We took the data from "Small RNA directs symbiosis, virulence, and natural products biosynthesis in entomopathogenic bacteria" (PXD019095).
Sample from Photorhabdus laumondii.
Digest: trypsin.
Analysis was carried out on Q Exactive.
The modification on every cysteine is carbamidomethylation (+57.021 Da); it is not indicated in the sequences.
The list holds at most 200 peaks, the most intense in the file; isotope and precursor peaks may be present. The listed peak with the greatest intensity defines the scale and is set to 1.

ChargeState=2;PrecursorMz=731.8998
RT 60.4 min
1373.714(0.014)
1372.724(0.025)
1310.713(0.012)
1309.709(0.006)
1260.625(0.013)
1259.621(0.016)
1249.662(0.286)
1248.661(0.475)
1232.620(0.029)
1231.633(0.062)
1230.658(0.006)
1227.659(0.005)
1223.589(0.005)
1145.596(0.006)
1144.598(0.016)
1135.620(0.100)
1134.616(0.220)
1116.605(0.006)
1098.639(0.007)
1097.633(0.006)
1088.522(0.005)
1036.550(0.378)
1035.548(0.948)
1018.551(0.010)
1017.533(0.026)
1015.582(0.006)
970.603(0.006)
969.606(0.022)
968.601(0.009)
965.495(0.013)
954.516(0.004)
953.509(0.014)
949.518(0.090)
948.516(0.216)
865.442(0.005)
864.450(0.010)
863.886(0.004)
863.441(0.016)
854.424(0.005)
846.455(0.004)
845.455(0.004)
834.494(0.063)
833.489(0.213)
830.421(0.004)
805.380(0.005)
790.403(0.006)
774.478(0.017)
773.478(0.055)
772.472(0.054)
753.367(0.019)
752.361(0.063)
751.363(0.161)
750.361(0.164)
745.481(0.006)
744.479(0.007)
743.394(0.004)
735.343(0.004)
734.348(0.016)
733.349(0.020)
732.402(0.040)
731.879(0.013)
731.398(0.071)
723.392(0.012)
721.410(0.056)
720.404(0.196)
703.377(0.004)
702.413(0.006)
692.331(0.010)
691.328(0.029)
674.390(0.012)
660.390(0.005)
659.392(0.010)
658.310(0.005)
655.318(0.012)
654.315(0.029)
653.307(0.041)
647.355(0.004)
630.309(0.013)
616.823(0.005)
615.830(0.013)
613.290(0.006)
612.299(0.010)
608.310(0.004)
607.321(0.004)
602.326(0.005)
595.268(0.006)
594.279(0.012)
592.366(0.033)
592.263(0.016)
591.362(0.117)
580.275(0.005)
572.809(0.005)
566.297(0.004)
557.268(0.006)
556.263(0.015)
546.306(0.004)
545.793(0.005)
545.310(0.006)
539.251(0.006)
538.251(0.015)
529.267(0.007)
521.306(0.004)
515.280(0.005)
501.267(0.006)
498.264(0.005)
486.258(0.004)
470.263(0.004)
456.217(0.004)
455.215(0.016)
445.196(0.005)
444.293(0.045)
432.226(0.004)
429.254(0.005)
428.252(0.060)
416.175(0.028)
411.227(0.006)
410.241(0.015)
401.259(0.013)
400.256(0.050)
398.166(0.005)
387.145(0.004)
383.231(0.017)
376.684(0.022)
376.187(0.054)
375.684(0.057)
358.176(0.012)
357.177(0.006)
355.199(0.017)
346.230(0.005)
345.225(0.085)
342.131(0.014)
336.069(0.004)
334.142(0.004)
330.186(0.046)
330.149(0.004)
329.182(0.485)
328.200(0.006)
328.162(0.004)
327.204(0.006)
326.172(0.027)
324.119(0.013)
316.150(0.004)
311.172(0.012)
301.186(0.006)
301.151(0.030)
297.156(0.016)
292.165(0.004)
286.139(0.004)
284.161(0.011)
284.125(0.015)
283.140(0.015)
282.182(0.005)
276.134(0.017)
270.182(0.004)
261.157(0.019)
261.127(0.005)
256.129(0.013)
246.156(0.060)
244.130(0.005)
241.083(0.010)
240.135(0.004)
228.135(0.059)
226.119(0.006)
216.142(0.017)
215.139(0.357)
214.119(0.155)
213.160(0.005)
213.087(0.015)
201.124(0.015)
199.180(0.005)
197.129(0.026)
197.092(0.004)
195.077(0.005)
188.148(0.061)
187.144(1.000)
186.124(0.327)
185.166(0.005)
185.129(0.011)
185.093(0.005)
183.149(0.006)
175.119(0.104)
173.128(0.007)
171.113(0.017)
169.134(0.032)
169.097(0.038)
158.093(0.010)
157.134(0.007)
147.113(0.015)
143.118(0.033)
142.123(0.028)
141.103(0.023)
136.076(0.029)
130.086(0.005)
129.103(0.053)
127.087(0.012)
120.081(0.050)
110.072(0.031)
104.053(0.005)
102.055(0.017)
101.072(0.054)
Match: TINVSDIEFVVAR 0.99
Molecular formula: C65H107N17O21
Theoretical neutral mass: 1461.7827 Da
Explained intensity: 77%
Backbone bonds with an ion: 11 of 12
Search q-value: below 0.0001
Observed mass: 1461.785 Da
Residues whose order the peaks leave open: T1-I2
Fragment matches: 102.055: imm E | 120.081: imm F | 143.118: int. VA-CO | 158.093: y1-NH3 | 171.113: int. VA | 175.119: y1 | 186.124: int. NV-CO | 187.144: a2 | 188.148: a2 13C | 197.129: b2-H2O | 214.119: int. NV | 215.139: b2 | 216.142: b2 13C | 228.135: int. IN | 246.156: y2 | 270.182: int. VVA | 283.140: int. NVS-H2O | 301.151: int. NVS | 301.186: a3 | 311.172: b3-H2O | 316.150: int. SDI | 327.204: int. INV | 328.200: y3-NH3 | 329.182: b3 | 330.186: b3 13C | 345.225: y3 | 346.230: y3 13C | 358.176: int. EFV-H2O | 376.187: int. EFV | 400.256: a4 | 401.259: a4 13C | 410.241: b4-H2O | 411.227: b4-NH3 | 416.175: int. NVSD | 428.252: b4 | 429.254: b4 13C | 444.293: y4 | 445.196: int. SDIE | 515.280: b5 | 591.362: y5 | 592.366: y5 13C | 612.299: b6-H2O | 613.290: b6-NH3 | 615.830: y11-H2O 2+ | 630.309: b6 | 703.377: y6-NH3 | 720.404: y6 | 721.410: y6 13C | 723.392: prec-NH3 2+ | 743.394: b7 | 833.489: y7 | 834.494: y7 13C | 854.424: b8-H2O | 948.516: y8 | 949.518: y8 13C | 1017.533: y9-H2O | 1018.551: y9-H2O 13C | 1035.548: y9 | 1036.550: y9 13C | 1116.605: y10-H2O | 1134.616: y10 | 1135.620: y10 13C | 1230.658: y11-H2O | 1231.633: y11-NH3 | 1232.620: y11-NH3 13C | 1248.661: y11 | 1249.662: y11 13C